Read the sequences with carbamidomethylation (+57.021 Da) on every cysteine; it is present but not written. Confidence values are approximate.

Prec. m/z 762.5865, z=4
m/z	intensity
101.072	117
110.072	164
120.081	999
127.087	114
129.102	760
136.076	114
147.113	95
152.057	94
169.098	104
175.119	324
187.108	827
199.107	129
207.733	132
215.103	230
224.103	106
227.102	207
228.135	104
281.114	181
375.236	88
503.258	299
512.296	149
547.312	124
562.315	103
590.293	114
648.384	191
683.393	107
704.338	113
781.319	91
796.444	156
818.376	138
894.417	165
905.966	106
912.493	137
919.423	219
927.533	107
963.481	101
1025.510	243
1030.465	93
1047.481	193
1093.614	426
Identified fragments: 187.108: a(2); 1093.614: y(10); 175.119: y(1); 215.103: b(2); 110.072: imm(H); 796.444: y(7); 512.296: y(4); 547.312: y(10)^2; 683.393: y(13)^2; 905.966: y(18)^2; 228.135: y(6)^3; 375.236: y(3)
Proposed sequence: DVDDDS[+79.9663]GPELNGSDADGSKPTVNGLHTVR [favoured, 75%]; alternatively DVDDDSGPELNGS[+79.9663]DADGSKPTVNGLHTVR [outside chance, 15%]
Same sequence; the site is what is uncertain.
Observed mass: 3046.317 Da

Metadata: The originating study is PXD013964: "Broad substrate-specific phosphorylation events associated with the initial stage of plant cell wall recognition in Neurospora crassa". Sample species: Neurospora crassa. Sample conditions: strain: FGSC 2489; genotype: wild type; medium: Vogel's salts, pre-grown on 2% sucrose; treatment: glucomannodextrins; dose: 2 mM; time: 2 minute; extract: IMAC phosphopeptide enrichment. The digest was prepared with trypsin. Acquisition was done on Q Exactive.